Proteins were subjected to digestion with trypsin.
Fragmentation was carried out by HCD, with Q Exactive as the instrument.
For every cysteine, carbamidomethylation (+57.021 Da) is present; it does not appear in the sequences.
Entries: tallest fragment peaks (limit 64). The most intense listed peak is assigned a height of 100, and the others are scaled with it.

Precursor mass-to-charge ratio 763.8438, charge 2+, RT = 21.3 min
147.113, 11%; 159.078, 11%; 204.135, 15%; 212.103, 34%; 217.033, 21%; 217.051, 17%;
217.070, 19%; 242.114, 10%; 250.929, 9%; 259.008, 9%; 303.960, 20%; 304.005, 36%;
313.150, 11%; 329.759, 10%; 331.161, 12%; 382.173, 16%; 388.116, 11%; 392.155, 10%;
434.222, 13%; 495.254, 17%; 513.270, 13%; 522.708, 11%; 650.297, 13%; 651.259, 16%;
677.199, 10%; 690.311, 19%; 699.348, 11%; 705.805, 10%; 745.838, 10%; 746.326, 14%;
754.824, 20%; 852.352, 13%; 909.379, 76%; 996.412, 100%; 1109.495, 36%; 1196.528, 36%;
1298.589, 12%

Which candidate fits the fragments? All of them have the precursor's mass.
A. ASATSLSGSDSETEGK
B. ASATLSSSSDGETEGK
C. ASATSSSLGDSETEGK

Result: A, ASATSLSGSDSETEGK.

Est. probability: 0.99
Matched peaks: 147.113 -> y1; 204.135 -> y2; 434.222 -> y4; 650.297 -> y6; 852.352 -> y8; 909.379 -> y9; 996.412 -> y10; 1109.495 -> y11; 1196.528 -> y12; 159.078 -> b2; 331.161 -> b4; 212.103 -> b3-H2O; 313.150 -> b4-H2O; 513.270 -> b6-H2O